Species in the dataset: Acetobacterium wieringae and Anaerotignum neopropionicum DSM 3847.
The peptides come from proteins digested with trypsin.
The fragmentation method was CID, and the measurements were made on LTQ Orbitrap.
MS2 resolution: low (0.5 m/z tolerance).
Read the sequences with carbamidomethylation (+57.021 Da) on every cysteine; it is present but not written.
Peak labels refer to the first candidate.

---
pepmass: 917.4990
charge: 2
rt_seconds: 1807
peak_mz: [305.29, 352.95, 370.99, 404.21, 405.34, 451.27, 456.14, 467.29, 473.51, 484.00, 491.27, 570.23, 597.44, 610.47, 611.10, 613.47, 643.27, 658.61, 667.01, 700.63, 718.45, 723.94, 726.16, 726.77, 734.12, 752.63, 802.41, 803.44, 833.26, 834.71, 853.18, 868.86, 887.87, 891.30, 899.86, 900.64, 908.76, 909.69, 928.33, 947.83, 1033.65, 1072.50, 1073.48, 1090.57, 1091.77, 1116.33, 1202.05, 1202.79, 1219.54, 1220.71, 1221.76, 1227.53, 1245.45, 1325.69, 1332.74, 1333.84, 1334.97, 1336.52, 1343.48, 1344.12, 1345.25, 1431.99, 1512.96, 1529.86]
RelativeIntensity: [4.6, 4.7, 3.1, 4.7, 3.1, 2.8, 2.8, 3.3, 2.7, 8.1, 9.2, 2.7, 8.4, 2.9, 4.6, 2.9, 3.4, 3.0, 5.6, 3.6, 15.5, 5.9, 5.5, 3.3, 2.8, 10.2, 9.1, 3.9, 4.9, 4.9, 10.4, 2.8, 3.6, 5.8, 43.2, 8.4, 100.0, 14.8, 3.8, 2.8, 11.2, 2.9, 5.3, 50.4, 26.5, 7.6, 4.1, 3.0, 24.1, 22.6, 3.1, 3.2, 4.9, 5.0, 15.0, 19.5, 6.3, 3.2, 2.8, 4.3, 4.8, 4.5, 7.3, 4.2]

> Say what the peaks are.
m/z 305.29: y3
m/z 404.21: y4
m/z 491.27: y5
m/z 718.45: y7
m/z 1033.65: y10
m/z 1090.57: y11
m/z 1219.54: y12
m/z 610.47: y12²⁺
m/z 1332.74: y13
m/z 667.01: y13²⁺
m/z 802.41: y16²⁺
m/z 853.18: y17²⁺
m/z 1529.86: b15
m/z 1072.50: y11-H2O
m/z 1073.48: y11-NH3
m/z 597.44: b6-H2O
m/z 1227.53: b12-NH3
m/z 1325.69: b13-H2O
m/z 908.76: parent-H2O²⁺
m/z 1220.71: y12 13C

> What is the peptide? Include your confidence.
#1 ETTGLIEGSIDKVSVGTK (almost certain, 99%)

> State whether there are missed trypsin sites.
Yes; the enzyme missed 1, after K12.